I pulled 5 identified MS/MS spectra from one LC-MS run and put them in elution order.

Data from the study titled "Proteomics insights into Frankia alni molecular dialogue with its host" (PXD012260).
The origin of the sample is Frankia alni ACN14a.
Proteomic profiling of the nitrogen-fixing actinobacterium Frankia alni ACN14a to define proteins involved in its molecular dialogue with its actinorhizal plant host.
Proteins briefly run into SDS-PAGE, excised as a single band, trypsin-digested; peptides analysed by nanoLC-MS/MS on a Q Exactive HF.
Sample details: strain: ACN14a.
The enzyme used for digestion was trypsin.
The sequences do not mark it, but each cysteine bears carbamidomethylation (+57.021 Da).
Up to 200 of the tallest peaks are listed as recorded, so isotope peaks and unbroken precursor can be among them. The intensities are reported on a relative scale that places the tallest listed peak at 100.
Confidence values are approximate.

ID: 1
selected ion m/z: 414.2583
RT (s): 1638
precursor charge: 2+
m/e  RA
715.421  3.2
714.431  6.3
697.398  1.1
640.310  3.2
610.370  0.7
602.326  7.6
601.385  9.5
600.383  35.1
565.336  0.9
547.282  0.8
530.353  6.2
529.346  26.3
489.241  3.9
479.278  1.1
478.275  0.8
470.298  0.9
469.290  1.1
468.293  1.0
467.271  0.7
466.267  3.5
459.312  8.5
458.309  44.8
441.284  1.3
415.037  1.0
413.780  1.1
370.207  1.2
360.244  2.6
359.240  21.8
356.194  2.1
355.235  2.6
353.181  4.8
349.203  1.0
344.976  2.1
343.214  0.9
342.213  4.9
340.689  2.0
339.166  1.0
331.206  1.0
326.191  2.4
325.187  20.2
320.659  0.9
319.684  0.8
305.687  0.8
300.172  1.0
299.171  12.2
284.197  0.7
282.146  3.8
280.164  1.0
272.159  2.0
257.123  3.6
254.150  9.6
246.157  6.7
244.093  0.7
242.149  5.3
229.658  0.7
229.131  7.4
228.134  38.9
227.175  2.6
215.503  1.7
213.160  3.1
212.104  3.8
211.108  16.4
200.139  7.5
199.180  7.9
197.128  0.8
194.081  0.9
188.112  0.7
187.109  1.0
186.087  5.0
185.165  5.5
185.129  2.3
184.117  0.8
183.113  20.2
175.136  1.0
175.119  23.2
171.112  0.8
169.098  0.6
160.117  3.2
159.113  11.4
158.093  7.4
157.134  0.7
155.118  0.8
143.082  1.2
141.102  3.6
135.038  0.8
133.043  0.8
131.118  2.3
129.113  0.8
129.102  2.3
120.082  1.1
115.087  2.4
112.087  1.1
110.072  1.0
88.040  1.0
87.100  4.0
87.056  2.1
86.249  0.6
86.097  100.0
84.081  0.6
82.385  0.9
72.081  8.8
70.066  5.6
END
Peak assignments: y1 (175.119); y2 (246.157); y3 (359.240); y4 (458.309); y4 2+ (229.658); y5 (529.346); y6 (600.383); y7 (714.431); b2 (228.134); b3 (299.171); b4 (370.207); y1-NH3 (158.093); y2-NH3 (229.131); y3-NH3 (342.213); y4-NH3 (441.284); y7-NH3 (697.398); y7-NH3 2+ (349.203); b2-NH3 (211.108); b3-NH3 (282.146); b4-NH3 (353.181); b6-NH3 (565.336); a2 (200.139); internal AA-CO (115.087); internal AA (143.082); internal IA-CO (157.134); internal AV (171.112); internal IA (185.129); internal VI-CO (185.165); internal NA (186.087); internal VI (213.160); internal AAV (242.149); internal NAA (257.123); internal AVI (284.197); internal AAVI (355.235); internal NAAV (356.194); imm. V (72.081); imm. L/I (86.097); imm. N (87.056); imm. R-NH3 (112.087); imm. R (129.113); imm. L/I isotope (87.100); b3 isotope (300.172); y3-NH3 isotope (343.214); y3 isotope (360.244); y4 isotope (459.312); y5 isotope (530.353); y6 isotope (601.385)
Proposed peptide: LNAAVIAR, 99%
Formula: C36H66N12O10
Calculated mass: 826.5025 Da
Bond coverage: 7 of 7
Protein match: TfxG-like immunity protein against TfxA-like peptides (FRAAL3947, Q0RIS6)
Position in protein: 196-203
Taxon: Frankia alni
Measured neutral mass: 826.502 Da
Order not fixed by the main ion series: none

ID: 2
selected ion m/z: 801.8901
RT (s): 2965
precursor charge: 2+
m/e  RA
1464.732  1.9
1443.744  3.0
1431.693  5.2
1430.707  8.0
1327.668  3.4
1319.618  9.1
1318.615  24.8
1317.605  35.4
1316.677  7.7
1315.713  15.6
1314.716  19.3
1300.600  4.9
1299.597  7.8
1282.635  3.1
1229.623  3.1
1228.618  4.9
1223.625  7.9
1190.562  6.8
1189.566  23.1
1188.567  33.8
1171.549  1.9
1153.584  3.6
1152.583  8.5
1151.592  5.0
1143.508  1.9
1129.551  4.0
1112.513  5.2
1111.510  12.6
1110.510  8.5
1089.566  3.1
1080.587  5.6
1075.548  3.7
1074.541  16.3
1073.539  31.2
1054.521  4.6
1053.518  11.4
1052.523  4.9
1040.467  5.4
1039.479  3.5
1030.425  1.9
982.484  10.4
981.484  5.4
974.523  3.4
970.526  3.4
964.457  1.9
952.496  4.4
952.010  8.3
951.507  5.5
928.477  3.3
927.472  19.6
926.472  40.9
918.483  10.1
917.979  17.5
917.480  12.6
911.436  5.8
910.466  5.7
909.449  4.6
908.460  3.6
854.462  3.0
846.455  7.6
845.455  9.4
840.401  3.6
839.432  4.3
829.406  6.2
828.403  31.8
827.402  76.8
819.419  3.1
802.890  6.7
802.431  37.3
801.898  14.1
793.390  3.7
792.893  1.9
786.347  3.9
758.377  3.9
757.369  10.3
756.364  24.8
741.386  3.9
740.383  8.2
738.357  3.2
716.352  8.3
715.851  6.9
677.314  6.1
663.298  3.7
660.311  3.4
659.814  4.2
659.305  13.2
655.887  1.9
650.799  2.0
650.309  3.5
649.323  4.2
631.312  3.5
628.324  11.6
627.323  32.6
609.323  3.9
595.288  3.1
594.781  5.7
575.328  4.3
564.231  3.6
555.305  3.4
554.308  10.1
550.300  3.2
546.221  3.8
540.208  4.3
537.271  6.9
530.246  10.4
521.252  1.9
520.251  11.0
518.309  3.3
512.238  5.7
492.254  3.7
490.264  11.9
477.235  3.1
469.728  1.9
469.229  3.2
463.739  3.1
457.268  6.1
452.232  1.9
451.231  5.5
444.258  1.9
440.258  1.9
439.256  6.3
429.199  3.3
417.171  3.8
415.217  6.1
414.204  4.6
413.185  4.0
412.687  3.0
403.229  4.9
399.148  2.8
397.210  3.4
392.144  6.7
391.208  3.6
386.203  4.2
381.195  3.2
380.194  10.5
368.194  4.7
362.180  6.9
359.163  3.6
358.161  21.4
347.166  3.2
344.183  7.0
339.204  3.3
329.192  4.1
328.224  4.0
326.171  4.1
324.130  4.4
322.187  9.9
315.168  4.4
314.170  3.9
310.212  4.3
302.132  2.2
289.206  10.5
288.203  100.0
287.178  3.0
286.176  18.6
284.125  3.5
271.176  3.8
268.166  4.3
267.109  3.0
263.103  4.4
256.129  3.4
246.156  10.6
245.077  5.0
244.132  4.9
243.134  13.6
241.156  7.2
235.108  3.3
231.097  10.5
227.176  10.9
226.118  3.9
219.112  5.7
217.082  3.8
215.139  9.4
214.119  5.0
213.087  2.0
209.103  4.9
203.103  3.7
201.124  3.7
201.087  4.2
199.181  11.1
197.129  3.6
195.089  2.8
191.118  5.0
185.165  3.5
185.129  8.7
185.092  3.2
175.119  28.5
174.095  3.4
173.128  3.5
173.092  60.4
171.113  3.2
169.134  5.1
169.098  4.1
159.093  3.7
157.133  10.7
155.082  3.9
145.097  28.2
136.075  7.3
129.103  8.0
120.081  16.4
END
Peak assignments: y1 (175.119); y2 (288.203); y3 (403.229); y4 (490.264); y5 (627.323); y6 (756.364); y7 (827.402); y7 2+ (414.204); y8 (926.472); y8 2+ (463.739); y9 (1073.539); y9 2+ (537.271); y10 (1188.567); y10 2+ (594.781); y11 (1317.605); y11 2+ (659.305); y12 (1430.707); y12 2+ (715.851); b2 (173.092); b3 (286.176); b4 (415.217); b5 (530.246); b6 (677.314); y2-NH3 (271.176); y3-NH3 (386.203); y6-H2O (738.357); y8-H2O (908.460); y8-NH3 (909.449); y10-NH3 (1171.549); y11-H2O (1299.597); y11-H2O 2+ (650.309); y11-NH3 2+ (650.799); b2-H2O (155.082); b3-H2O (268.166); b4-H2O (397.210); b5-H2O (512.238); a2 (145.097); a6 (649.323); precursor-H2O 2+ (792.893); precursor 2+ (801.898); internal AI-CO (157.133); internal VA (171.113); internal AI (185.129); internal AE (201.087); internal IE-CO (215.139); internal ED-CO (217.082); internal DF-CO (235.108); internal IE (243.134); internal ED (245.077); internal DF (263.103); internal EH (267.109); internal AIE (314.170); internal IED (358.161); internal EDF (392.144); internal AIED (429.199); imm. F (120.081); b2 isotope (174.095); b3 isotope (287.178); y2 isotope (289.206); internal IED isotope (359.163); y10 2+ isotope (595.288); y5 isotope (628.324); y12 2+ isotope (716.352); y6 isotope (757.369); y6 2nd isotope (758.377); y7 isotope (828.403); y7 2nd isotope (829.406); y8 isotope (927.472); y8 2nd isotope (928.477); y9 isotope (1074.541); y9 2nd isotope (1075.548); y10 isotope (1189.566); y10 2nd isotope (1190.562); y11-H2O isotope (1300.600); y11 isotope (1318.615); y11 2nd isotope (1319.618)
Proposed peptide: TAIEDFVAEHSDLR, 99%
Formula: C69H107N19O25
Calculated mass: 1601.7686 Da
Bond coverage: 12 of 13
Protein match: Uncharacterized protein (FRAAL1241, Q0RRB8)
Position in protein: 265-278
Taxon: Frankia alni
Measured neutral mass: 1601.766 Da
Order not fixed by the main ion series: T1-A2

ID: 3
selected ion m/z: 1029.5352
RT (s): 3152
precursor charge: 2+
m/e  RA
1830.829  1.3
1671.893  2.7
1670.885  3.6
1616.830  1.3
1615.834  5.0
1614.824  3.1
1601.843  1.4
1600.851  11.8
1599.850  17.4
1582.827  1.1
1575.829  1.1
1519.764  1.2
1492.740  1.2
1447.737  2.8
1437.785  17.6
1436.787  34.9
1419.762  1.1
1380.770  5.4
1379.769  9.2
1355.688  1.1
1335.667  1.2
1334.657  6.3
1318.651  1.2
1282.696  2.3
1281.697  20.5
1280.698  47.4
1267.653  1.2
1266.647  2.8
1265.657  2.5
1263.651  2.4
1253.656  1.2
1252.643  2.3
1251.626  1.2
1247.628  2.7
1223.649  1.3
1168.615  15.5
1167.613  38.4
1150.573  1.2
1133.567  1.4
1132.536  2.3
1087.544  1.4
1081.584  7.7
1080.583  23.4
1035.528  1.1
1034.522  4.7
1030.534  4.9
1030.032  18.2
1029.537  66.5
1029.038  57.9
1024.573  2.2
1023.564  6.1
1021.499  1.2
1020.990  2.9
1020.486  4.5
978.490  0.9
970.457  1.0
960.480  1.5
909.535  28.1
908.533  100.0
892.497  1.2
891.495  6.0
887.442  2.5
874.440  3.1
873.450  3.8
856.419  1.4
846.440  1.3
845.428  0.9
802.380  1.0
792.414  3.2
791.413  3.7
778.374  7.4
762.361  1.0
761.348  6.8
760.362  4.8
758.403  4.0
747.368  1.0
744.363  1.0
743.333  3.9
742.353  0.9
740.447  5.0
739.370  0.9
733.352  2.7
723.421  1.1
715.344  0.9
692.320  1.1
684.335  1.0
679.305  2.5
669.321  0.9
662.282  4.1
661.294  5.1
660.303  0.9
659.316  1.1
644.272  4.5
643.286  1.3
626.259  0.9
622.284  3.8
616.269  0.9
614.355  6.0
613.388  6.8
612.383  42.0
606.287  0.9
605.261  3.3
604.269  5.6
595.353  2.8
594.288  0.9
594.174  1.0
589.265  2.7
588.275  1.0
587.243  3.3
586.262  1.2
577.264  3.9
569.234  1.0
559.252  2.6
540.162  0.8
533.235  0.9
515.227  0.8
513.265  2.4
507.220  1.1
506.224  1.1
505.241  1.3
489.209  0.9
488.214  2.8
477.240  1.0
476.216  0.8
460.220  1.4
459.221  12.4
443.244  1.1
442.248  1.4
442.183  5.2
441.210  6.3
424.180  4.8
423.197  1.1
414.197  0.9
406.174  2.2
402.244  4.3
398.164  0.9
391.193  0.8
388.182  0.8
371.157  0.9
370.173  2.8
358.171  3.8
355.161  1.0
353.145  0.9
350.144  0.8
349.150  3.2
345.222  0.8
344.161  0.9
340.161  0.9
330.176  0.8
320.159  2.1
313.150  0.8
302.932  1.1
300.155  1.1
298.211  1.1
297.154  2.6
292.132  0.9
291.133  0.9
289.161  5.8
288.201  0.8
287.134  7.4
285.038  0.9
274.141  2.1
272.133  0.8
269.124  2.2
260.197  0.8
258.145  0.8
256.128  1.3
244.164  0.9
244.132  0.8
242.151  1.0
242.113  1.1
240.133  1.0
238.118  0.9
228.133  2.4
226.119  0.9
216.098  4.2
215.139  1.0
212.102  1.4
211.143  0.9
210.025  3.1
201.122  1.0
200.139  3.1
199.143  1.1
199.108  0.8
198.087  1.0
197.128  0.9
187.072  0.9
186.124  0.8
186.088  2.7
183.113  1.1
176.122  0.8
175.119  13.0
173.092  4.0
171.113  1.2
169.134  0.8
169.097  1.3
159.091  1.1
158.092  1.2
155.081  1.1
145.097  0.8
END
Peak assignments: y1 (175.119); y2 (289.161); y3 (402.244); y5 (612.383); y6 (740.447); y8 (908.533); y9 (1023.564); y10 (1080.583); y11 (1167.613); y12 (1280.698); y13 (1379.769); y14 (1436.787); y15 (1599.850); y16 (1670.885); b2 (173.092); b3 (274.141); b4 (388.182); b5 (459.221); b6 (622.284); b7 (679.305); b8 (778.374); b10 (978.490); y1-NH3 (158.092); y2-NH3 (272.133); y5-NH3 (595.353); y6-NH3 (723.421); y14-NH3 (1419.762); y15-NH3 (1582.827); b2-H2O (155.081); b3-H2O (256.128); b4-H2O (370.173); b4-NH3 (371.157); b5-H2O (441.210); b6-H2O (604.269); b6-NH3 (605.261); b7-H2O (661.294); b7-NH3 (662.282); b8-H2O (760.362); b8-NH3 (761.348); b9-H2O (873.450); b9-NH3 (874.440); b10-H2O (960.480); b12-H2O (1132.536); a2 (145.097); a6 (594.288); precursor 2+ (1029.537); internal PA (169.097); internal LS-H2O (183.113); internal NA (186.088); internal TN-H2O (198.087); internal LN-CO (200.139); internal LS (201.122); internal PL (211.143); internal TN (216.098); internal QP (226.119); internal LN (228.133); internal LSG-H2O (240.133); internal LSG (258.145); internal ATN-H2O (269.124); internal ATN (287.134); internal AYG (292.132); internal PAQ (297.154); internal YGV (320.159); internal NAY (349.150); internal ATNA (358.171); internal NAYG (406.174); y1 isotope (176.122); y5 isotope (613.388); y8 isotope (909.535); y9 isotope (1024.573); precursor 2+ isotope (1030.032); precursor 2+ 2nd isotope (1030.534); y10 isotope (1081.584); y11 isotope (1168.615); y12 isotope (1281.697); y12 2nd isotope (1282.696); y13 isotope (1380.770); y14 isotope (1437.785); y15 isotope (1600.851); y15 2nd isotope (1601.843); y16 isotope (1671.893)
Proposed peptide: TATNAYGVLSGDPAQPLLNR, 99%
Formula: C89H144N26O30
Calculated mass: 2057.0542 Da
Bond coverage: 16 of 19
Protein match: Penicillin-binding protein PbpA (FRAAL6753, Q0RB12)
Position in protein: 183-202
Taxon: Frankia alni
Measured neutral mass: 2057.056 Da
Order not fixed by the main ion series: T1-A2, P13-A14, P16-L17

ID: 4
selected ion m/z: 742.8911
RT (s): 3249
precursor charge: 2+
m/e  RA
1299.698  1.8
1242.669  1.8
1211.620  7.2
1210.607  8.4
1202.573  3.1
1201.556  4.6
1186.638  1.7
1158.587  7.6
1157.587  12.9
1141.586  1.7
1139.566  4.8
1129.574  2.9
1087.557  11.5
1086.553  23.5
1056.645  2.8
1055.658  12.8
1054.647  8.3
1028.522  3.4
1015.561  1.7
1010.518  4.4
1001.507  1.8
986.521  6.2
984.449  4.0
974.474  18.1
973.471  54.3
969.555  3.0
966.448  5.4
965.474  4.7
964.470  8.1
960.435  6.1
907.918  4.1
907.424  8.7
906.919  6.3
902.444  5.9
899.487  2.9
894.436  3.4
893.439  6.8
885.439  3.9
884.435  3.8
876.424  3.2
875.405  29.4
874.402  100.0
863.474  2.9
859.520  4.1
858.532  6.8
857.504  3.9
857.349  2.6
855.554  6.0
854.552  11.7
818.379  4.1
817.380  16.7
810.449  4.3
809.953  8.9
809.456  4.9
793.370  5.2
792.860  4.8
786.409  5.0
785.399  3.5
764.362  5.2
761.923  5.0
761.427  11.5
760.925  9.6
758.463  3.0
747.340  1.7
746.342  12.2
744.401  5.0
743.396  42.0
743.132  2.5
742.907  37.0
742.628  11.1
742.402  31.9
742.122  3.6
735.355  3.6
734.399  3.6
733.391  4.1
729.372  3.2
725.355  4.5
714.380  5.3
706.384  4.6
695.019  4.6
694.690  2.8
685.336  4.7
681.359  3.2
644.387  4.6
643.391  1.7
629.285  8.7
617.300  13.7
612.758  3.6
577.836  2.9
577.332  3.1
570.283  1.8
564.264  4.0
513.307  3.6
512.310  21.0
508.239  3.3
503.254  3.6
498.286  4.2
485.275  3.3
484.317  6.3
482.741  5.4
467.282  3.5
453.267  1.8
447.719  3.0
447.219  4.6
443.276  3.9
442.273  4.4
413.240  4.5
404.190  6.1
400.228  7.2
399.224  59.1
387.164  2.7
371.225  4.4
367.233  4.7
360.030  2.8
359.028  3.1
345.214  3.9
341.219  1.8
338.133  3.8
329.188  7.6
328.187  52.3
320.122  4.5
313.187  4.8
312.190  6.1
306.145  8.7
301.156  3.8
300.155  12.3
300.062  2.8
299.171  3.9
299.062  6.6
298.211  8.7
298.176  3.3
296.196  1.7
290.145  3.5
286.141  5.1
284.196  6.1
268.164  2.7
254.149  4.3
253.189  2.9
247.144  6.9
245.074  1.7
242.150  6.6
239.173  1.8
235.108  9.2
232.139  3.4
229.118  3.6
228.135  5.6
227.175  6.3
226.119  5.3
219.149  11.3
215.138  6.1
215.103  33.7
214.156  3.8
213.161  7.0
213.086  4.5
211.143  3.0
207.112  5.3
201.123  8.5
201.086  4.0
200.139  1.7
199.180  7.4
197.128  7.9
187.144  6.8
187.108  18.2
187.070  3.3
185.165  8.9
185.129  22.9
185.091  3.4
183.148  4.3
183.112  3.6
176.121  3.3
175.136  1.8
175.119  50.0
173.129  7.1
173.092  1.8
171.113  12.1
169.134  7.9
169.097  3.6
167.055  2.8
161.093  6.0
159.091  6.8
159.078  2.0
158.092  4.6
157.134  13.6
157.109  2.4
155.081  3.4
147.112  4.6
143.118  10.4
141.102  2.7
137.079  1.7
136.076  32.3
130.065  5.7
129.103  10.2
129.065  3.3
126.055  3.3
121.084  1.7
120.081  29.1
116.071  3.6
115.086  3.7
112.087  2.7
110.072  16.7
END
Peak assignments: y1 (175.119); y2 (290.145); y3 (404.190); y4 (503.254); y5 (617.300); y6 (746.342); y7 (817.380); y8 (874.402); y9 (973.471); y10 (1086.553); y11 (1157.587); b2 (215.103); b3 (328.187); b4 (399.224); b5 (512.310); y1-H2O (157.109); y1-NH3 (158.092); y3-NH3 (387.164); a2 (187.108); a5 (484.317); internal GA (129.065); internal LA-CO (157.134); internal AE-CO (173.092); internal LA (185.129); internal VL-CO (185.165); internal AE (201.086); internal VL (213.161); internal VGA (228.135); internal VLA (284.196); internal LAL (298.211); internal ALVG (341.219); imm. R-NH3 (112.087); y1 isotope (176.121); b3 isotope (329.188); b4 isotope (400.228); y6 isotope (747.340); y7 isotope (818.379); y8 isotope (875.405); y9 isotope (974.474); y10 isotope (1087.557); y11 isotope (1158.587)
Proposed peptide: DVLALVGAENVNDR, 99%
Formula: C62H105N19O23
Calculated mass: 1483.7631 Da
Bond coverage: 12 of 13
Protein match: DJ-1/PfpI domain-containing protein (FRAAL5358, Q0REW3)
Position in protein: 133-146
Taxon: Frankia alni
Measured neutral mass: 1483.768 Da
Order not fixed by the main ion series: D1-V2

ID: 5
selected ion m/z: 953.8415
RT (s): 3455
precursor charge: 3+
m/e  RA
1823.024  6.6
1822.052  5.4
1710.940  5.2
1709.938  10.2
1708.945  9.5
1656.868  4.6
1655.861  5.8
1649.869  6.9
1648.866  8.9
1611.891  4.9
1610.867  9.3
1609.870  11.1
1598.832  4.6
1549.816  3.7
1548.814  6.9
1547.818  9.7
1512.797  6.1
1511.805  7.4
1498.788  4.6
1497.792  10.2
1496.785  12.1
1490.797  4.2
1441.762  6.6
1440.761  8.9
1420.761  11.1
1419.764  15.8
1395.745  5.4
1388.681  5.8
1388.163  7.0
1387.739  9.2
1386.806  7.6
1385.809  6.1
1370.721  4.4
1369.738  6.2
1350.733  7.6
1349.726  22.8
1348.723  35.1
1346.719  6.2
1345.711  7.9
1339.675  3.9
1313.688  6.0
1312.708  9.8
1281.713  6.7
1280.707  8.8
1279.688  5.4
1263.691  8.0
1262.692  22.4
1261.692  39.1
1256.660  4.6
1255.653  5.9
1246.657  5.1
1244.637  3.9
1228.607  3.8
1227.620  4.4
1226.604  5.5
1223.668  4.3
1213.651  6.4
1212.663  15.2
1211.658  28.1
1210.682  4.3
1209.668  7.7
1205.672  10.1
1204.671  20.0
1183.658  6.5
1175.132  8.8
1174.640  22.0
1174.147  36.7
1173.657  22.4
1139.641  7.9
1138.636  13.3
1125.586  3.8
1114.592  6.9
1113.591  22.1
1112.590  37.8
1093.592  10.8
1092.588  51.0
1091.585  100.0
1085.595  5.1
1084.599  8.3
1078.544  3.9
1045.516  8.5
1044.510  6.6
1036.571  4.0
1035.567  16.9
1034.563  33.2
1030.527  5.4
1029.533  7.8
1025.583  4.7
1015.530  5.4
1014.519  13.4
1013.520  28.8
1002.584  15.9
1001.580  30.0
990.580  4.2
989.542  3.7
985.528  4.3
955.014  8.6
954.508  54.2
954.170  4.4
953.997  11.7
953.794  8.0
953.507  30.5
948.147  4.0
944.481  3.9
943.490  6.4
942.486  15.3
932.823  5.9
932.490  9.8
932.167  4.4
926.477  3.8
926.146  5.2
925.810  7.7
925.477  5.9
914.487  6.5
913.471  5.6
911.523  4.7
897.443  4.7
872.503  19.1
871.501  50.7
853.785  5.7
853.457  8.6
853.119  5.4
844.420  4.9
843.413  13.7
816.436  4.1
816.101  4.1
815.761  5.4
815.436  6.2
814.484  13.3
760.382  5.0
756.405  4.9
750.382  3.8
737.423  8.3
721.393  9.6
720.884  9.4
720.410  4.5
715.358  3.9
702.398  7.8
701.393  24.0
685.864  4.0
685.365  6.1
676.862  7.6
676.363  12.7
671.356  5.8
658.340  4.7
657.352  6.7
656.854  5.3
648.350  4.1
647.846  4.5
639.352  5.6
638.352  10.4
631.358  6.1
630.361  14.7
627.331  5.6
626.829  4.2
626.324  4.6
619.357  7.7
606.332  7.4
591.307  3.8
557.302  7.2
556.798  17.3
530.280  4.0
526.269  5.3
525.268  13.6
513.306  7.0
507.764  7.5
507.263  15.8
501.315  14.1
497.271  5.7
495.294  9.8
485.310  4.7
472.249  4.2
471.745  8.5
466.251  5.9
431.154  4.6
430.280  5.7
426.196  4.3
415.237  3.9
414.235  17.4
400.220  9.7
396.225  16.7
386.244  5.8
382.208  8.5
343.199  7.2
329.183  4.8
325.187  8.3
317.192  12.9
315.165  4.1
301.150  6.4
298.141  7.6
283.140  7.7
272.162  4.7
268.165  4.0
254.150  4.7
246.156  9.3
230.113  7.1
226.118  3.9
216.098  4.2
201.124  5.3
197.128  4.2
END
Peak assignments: y2 (246.156); y3 (317.192); y4 (430.280); y5 (501.315); y6 (630.361); y7 (701.393); y8 (814.484); y9 (871.501); y10 (1034.563); y11 (1091.585); y12 (1204.671); y13 (1261.692); y14 (1348.723); y15 (1419.764); y16 (1490.797); y17 (1547.818); y18 (1648.866); b3 2+ (201.124); b4 (530.280); b5 (658.340); b6 (715.358); b7 (843.413); b8 (942.486); b8 2+ (471.745); b9 (1013.520); b9 2+ (507.263); b10 (1112.590); b10 2+ (556.798); b11 (1211.658); b11 2+ (606.332); b12 (1312.708); b12 2+ (656.854); b13 (1369.738); b13 2+ (685.365); b14 (1440.761); b14 2+ (720.884); b15 (1511.805); b15 2+ (756.405); b16 (1598.832); b17 (1655.861); b12-H2O 2+ (647.846); b13-H2O 2+ (676.363); a8 (914.487); a9 (985.528); a10 (1084.599); a11 (1183.658); internal ASG (216.098); internal TGA (230.113); internal TGAA (301.150); internal SGIG (315.165); internal VTGA (329.183); b8 2+ isotope (472.249); b9 2+ isotope (507.764); b10 2+ isotope (557.302); b12-H2O 2+ isotope (648.350); b12 2+ isotope (657.352); b13-H2O 2+ isotope (676.862); b13 2+ isotope (685.864); y7 isotope (702.398); b7 isotope (844.420); y9 isotope (872.503); b8 isotope (943.490); b9 isotope (1014.519); b9 2nd isotope (1015.530); y10 isotope (1035.567); y10 2nd isotope (1036.571); a10 isotope (1085.595); y11 isotope (1092.588); y11 2nd isotope (1093.592); b10 isotope (1113.591); b10 2nd isotope (1114.592); y12 isotope (1205.672); b11 isotope (1212.663); y13 isotope (1262.692); y13 2nd isotope (1263.691); y14 isotope (1349.726); y14 2nd isotope (1350.733); y15 isotope (1420.761); b14 isotope (1441.762); b15 isotope (1512.797); y17 isotope (1548.814); y17 2nd isotope (1549.816); y18 isotope (1649.869); b17 isotope (1656.868)
Proposed peptide: MRIEQGQVAVVTGAASGIGYGLAEALAAR, 99%
Formula: C123H207N37O39S
Calculated mass: 2858.5073 Da
Bond coverage: 25 of 28
Protein match: Short chain dehydrogenase (FRAAL3052, Q0RLA9)
Position in protein: 1-29
Taxon: Frankia alni
Measured neutral mass: 2858.503 Da
Order not fixed by the main ion series: M1-I3, A28-R29